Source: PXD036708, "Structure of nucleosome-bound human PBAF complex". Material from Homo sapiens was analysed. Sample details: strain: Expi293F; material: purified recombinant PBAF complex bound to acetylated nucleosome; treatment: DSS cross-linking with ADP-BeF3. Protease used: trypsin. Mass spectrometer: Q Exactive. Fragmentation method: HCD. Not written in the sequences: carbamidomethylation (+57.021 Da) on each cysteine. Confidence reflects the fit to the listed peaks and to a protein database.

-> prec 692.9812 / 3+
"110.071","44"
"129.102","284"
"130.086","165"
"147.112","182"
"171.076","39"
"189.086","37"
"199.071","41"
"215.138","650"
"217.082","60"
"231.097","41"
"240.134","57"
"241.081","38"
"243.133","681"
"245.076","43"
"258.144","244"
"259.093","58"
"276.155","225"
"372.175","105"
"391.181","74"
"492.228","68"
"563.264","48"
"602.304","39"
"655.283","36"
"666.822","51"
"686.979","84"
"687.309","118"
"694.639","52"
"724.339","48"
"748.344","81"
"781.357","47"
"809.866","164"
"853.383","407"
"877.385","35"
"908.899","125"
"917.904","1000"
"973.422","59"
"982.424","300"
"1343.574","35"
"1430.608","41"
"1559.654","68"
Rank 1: IEESGNDEARVEGQATDEK (firm)
Modifications: none; Molecular formula: C82H133N25O38; Precursor error: -1.2 ppm; Share of listed intensity explained: 94%; Backbone bonds with an ion: 15 of 18; Protein match: SWI/SNF complex subunit SMARCC2 (SMARCC2, Q8TAQ2); Residues: 751-769; Protein's organism: Homo sapiens; Order not shown by the fragments: A9-V11, G13-Q14
Fragment ions:
y1-H2O: 129.10
y1-NH3: 130.09
y1: 147.11
int. ES-CO: 189.09
int. ES-H2O: 199.07
a2: 215.14
int. ES: 217.08
int. EE-CO: 231.10
int. EE-H2O: 241.08
b2: 243.13
int. DE: 245.08
y2-H2O: 258.14
int. EE: 259.09
y2: 276.16
b3: 372.18
y3: 391.18
y4: 492.23
y5: 563.26
y11++: 602.30
y18+++: 655.28
y12++: 666.82
prec-H2O+++: 686.98
prec-NH3+++: 687.31
y13++: 724.34
y7: 748.34
y14++: 781.36
y15++: 809.87
y16++: 853.38
y8: 877.39
y17-H2O++: 908.90
y17++: 917.90
y18-H2O++: 973.42
y18++: 982.42